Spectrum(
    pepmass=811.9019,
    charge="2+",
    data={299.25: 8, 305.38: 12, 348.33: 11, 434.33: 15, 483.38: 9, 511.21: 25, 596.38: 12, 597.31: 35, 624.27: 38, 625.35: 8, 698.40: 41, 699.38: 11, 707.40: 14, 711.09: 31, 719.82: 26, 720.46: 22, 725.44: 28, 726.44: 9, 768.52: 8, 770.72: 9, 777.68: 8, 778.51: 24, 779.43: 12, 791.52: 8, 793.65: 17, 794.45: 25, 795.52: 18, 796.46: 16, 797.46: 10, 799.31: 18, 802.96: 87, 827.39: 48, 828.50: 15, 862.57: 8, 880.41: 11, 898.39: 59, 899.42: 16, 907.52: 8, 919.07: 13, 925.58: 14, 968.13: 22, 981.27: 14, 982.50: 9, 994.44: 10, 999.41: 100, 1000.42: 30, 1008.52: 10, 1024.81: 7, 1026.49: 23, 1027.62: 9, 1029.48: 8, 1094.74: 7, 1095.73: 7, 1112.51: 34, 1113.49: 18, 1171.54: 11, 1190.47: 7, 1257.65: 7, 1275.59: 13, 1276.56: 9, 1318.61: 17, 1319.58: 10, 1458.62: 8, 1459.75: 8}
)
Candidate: AIYYITAETYESAK (confidence 50%) or AIYYLTAETYESAK (confidence 50%)
Precursor neutral mass: 1621.789 Da
Fragment ions (best match):
999.41: y9
802.96: parent-H2O²⁺
898.39: y8
827.39: y7
698.40: y6
624.27: b5
597.31: y5
1112.51: y10
1000.42: y9 M+1
725.44: b6
719.82: y12²⁺
511.21: b4
1026.49: b9
1113.49: y10 M+1
1318.61: b11
899.42: y8 M+1
796.46: b7
434.33: y4
828.50: y7 M+1
925.58: b8
707.40: b6-H2O
1275.59: y11
596.38: a5
1171.54: b10-H2O
880.41: y8-H2O
699.38: y6 M+1
1319.58: b11 M+1
797.46: b7 M+1
1008.52: b9-H2O
1027.62: b9 M+1
726.44: b6 M+1
1276.56: y11 M+1
907.52: b8-H2O
1458.62: b13-H2O
625.35: b5 M+1
1459.75: b13-H2O M+1
1257.65: y11-H2O

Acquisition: Species listed for the study: Bathymodiolus thermophilus and Bathymodiolus azoricus. Conditions of this sample: material: gill tissue. The peptides result from digestion with trypsin. Fragment masses are of low resolution, good to about 0.5 m/z.